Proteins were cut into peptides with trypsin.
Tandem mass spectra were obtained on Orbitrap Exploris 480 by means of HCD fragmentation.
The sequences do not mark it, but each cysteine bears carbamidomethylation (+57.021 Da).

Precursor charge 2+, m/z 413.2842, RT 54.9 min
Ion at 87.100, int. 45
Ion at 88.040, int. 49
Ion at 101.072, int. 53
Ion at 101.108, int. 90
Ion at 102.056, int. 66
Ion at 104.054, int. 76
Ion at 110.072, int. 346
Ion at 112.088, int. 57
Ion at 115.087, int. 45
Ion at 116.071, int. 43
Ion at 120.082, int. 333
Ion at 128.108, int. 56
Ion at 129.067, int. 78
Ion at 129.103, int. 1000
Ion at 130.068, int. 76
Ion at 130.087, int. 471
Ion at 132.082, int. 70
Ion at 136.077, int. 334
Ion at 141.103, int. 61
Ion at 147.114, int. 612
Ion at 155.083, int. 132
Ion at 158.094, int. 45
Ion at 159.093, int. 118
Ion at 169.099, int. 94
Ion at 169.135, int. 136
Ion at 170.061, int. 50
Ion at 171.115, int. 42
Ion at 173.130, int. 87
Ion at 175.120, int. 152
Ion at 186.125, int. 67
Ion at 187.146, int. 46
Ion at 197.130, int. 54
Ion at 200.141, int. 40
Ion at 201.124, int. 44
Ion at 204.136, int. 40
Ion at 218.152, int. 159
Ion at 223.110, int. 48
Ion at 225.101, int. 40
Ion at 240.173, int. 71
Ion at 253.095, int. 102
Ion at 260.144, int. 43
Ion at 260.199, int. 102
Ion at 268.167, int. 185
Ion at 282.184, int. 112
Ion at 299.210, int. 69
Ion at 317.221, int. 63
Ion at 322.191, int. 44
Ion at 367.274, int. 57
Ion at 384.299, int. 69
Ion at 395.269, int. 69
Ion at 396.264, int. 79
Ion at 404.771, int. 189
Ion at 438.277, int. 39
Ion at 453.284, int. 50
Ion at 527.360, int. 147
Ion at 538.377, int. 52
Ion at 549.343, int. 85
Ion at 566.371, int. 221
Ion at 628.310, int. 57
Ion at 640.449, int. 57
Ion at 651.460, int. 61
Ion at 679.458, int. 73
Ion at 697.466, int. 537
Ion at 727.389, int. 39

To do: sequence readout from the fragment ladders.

Precursor record: m/z 413.2842 | charge 2+ | neutral mass 824.554 Da.

y ions, from the C-terminus, starting at water plus a proton (19.018):
y1 147.114: +128.096 = K
y2 260.199: +113.085 = L/I
y3 317.221: +57.022 = G
y5 527.360: +210.139 = maybe L/I + P; order not shown
y6 640.449: +113.089 = L/I
y7 697.466: +57.017 = G
Mass difference, last y ion to MH+: 128.10 = K

The b-ion series, read from the N-terminus, with a start of 1.007 (one proton):
b2 186.125: +185.118 = maybe G + K; order not shown
b3 299.210: +113.085 = L/I
b(n) 566.371: +267.161 = unidentified residues
b(n) 679.458: +113.087 = L/I
Final b -> MH+ less water: 128.09 = K

What the steps support is KGL<gap 210.139>GLK; they leave the rest open. Leu and Ile weigh the same, so both are written L.

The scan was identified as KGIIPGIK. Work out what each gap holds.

Gap 210.139 -> IP (210.137)
The whole peptide comes to 824.548 Da, against 824.554 measured.

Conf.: 0.99
Peaks accounted for:
y1-H2O+	129.103
y1+	147.114
y7+	697.466
y1-NH3+	130.087
b6+	566.371
precursor-NH3++	404.771
internal IPG	268.167
y5+	527.360
b3-NH3+	282.184
y2+	260.199
b2-NH3+	169.099
a1+	101.108
b6-NH3+	549.343
y4-H2O+	396.264
b7+	679.458
b3+	299.210
b4-NH3+	395.269
b2+	186.125
y3+	317.221
a7+	651.460
y6+	640.449
a6+	538.377